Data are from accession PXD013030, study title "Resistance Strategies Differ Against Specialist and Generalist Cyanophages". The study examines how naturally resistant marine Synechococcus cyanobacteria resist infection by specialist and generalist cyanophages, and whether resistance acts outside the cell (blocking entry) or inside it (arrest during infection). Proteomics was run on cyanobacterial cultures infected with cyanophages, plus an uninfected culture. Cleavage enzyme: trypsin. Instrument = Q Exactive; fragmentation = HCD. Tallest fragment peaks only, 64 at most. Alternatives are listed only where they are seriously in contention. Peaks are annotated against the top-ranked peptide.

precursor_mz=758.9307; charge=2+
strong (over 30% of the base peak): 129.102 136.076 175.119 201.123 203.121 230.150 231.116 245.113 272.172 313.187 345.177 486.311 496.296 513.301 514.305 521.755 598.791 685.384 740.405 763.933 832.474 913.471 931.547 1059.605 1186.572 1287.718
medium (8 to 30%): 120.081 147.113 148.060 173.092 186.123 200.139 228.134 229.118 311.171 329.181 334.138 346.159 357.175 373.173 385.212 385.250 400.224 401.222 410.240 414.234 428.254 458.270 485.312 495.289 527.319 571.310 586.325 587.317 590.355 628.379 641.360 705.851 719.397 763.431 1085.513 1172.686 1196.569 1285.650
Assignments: 129.102: y1-H2O; 147.113: y1; 230.150: b2; 345.177: b3; 357.175: int DLQ; 373.173: int EATA; 458.270: b4; 586.325: b5; 590.355: y6; 685.384: b6; 719.397: y7; 832.474: y8; 931.547: y9; 1059.605: y10; 1172.686: y11; 1287.718: y12
Plausible peptides:
1. TKDLQVIEATATVK (prob. 0.99)
Formula: C66H117N17O23; Matched intensity: 30%; Bonds covered: 8 of 13; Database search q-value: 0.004; Peptide ends: one end was not made by the enzyme; Stretches of unproven order: T1-K2, A9-V13